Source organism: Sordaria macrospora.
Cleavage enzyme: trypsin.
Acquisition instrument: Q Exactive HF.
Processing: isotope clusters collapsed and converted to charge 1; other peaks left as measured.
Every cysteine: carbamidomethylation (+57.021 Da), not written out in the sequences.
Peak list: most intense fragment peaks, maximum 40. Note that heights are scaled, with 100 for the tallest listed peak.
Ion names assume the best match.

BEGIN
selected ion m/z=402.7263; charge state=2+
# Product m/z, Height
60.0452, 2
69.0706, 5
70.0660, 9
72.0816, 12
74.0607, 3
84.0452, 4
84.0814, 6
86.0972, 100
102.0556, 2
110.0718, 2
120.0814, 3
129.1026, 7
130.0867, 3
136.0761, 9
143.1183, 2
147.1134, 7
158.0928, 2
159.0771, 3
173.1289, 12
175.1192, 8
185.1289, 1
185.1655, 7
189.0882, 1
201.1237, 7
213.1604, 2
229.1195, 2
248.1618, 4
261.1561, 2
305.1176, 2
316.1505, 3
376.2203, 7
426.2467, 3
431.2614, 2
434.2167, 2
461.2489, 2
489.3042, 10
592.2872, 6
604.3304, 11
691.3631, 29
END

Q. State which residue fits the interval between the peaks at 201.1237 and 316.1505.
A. Gap: 115.0268 | Match: aspartate (D) | Residue mass: 115.0269

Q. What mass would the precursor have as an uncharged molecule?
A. Subtract 1.00728 from the m/z and multiply the result by 2: 803.438 Da.

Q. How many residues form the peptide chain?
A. 8 amino acid residues.

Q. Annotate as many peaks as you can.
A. 60.0452: immonium S | 74.0607: immonium T | 84.0814: immonium K-17 | 86.0972: immonium L/I | 129.1026: y1-18 | 130.0867: y1-17 | 147.1134: y1 | 159.0771: internal GT | 173.1289: a2 | 185.1289: internal LA | 201.1237: b2 | 229.1195: internal DL | 248.1618: y2 | 316.1505: b3 | 376.2203: y4 | 489.3042: y5 | 604.3304: y6 | 691.3631: y7

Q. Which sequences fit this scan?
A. ISDLAGTK
Conf.: 99%
Alternative assignments: none close

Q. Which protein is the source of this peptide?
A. Enolase (SMACR_00379, A0A8S8ZQ61), residues 134 to 141.

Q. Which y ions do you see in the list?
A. y1, y2, y4, y5, y6 and y7.

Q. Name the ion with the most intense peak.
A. Peak m/z 86.0972 -> immonium L/I: the immonium ion of leucine or isoleucine.